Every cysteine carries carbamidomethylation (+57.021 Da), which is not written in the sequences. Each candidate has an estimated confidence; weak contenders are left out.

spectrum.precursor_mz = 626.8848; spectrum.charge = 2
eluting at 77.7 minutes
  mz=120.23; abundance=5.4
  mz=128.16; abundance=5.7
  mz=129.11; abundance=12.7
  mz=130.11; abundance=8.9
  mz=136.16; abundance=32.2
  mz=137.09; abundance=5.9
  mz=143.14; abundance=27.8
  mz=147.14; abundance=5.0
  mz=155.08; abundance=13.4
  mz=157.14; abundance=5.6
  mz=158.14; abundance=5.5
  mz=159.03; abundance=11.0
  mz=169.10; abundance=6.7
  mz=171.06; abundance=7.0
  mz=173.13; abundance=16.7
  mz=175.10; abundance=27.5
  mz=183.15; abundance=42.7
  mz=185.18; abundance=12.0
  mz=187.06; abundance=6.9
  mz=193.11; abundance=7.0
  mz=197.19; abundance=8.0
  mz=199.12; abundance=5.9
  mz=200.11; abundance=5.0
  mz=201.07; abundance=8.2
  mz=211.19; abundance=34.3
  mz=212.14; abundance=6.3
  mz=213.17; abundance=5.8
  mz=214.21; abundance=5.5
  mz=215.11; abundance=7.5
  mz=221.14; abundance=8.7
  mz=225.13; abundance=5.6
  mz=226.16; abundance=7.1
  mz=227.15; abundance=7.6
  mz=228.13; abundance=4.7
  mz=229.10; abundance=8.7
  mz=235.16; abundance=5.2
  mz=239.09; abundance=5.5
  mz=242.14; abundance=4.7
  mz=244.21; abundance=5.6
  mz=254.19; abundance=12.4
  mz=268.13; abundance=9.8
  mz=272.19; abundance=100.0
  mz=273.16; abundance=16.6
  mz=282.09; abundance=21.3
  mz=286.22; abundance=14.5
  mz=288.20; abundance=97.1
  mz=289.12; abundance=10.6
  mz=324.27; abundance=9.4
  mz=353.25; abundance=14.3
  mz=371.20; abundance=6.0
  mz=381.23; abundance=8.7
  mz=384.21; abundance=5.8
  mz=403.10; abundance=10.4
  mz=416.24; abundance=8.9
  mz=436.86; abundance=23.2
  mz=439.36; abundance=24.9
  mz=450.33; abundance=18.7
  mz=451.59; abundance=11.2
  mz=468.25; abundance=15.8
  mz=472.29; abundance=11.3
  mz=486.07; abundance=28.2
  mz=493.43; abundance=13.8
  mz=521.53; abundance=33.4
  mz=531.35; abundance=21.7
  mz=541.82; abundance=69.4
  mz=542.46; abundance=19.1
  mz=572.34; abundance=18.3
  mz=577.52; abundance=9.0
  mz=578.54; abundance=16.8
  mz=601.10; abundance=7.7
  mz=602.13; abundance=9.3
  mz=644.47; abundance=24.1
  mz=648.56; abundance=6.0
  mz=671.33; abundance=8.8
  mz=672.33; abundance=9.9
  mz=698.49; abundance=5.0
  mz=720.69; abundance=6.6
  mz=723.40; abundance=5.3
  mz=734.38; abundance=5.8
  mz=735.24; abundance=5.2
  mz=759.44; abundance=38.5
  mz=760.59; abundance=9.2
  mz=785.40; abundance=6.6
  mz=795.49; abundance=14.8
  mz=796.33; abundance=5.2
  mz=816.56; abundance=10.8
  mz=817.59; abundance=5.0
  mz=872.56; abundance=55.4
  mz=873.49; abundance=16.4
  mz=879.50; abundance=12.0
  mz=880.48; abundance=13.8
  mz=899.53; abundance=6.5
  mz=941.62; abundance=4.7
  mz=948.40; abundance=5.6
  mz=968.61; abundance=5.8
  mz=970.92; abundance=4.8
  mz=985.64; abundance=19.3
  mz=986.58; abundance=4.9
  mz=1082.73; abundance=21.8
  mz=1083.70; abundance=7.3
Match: GLPLLDIKDLR
Reliability: 0.99
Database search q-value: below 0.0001
Labelled peaks:
ion	m/z
y1 +R	175.10
y2 +L	288.20
y4 +KD	531.35
y5 +I	644.47
y6 +D	759.44
y7 +L	872.56
y7²⁺	436.86
y8 +L	985.64
y8²⁺	493.43
y9 +P	1082.73
y9²⁺	541.82
b2 +GL	171.06
b3 +P	268.13
b4 +L	381.23
y1-H2O	157.14
y8-NH3	968.61
a2	143.14
a4	353.25
y6 M+1	760.59
y7 M+1	873.49
y8 M+1	986.58
y9 M+1	1083.70

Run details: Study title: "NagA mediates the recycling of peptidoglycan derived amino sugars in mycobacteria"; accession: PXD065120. Species: Mycolicibacterium smegmatis. Whole-cell proteomics of Mycobacterium smegmatis wild type and a nagA deletion mutant grown in 7H9 medium to mid-exponential phase. The study asks how loss of the GlcNAc-6-P deacetylase NagA changes cell wall related protein abundance. Proteolysis: trypsin. Source instrument: Orbitrap Fusion. MS2 resolution: low (0.5 m/z tolerance).